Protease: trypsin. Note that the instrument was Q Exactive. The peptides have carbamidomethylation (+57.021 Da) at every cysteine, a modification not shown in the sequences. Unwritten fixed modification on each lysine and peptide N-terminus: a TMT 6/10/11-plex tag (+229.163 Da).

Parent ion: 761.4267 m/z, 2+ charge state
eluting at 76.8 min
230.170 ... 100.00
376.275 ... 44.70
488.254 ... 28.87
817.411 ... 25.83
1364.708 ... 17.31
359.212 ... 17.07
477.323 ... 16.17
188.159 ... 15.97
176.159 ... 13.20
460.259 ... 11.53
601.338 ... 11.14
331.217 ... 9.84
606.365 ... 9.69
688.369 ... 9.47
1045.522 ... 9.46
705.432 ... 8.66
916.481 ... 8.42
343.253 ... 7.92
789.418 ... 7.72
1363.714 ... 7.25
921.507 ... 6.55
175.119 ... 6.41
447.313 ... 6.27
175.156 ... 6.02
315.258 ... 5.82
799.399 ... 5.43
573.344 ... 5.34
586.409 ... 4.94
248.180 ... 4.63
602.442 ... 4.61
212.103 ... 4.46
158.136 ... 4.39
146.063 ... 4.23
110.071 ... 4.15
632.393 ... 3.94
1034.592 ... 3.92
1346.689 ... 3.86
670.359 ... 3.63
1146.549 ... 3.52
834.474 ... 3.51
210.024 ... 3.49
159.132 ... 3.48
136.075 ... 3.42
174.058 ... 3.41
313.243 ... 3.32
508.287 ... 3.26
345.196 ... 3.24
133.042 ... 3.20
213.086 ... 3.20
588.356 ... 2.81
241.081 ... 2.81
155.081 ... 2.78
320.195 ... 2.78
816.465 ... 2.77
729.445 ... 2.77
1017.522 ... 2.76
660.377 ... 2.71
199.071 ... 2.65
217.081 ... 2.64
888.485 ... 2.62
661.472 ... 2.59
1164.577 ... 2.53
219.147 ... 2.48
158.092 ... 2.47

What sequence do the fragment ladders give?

Precursor neutral mass is 1520.839 Da (m/z 761.4267, charge state 2+).

Starting from water plus a proton (19.018), the y series reads from the C-terminus:
y1 376.275: +357.257 = K(+229.16)
y2 477.323: +101.048 = T
y3 606.365: +129.042 = E
y4 705.432: +99.067 = V
y5 834.474: +129.042 = E
y6 921.507: +87.033 = S
y7 1034.592: +113.085 = L/I
Last y -> MH+ (whole peptide): 487.25 = a gap consistent with E + E, after taking off the terminal +229.16

Beginning at a proton (1.007), read the b ions from the N-terminus:
b1 359.212: +358.205 = E with the terminal +229.16
b2 488.254: +129.042 = E
b3 601.338: +113.084 = L/I
b4 688.369: +87.031 = S
b5 817.411: +129.042 = E
b6 916.481: +99.070 = V
b7 1045.522: +129.041 = E
Subtract the last b ion from the whole peptide (MH+, less water): 458.31 = a gap that may be K(+229.16) + T (this step gives no order)

The matched sequence, EELSEVETK, has a theoretical mass of 1520.834 Da. The ladders do not distinguish L from I.

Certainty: confident
Interpreted peaks:
376.28 → y1
477.32 → y2
606.37 → y3
705.43 → y4
834.47 → y5
921.51 → y6
1034.59 → y7
359.21 → b1
488.25 → b2
601.34 → b3
688.37 → b4
817.41 → b5
916.48 → b6
1045.52 → b7
588.36 → y3-H2O
816.47 → y5-H2O
670.36 → b4-H2O
799.40 → b5-H2O
331.22 → a1
460.26 → a2
573.34 → a3
660.38 → a4
789.42 → a5
888.49 → a6
1017.52 → a7
199.07 → int(SE-H2O)
217.08 → int(SE)
230.17 → cleaved tag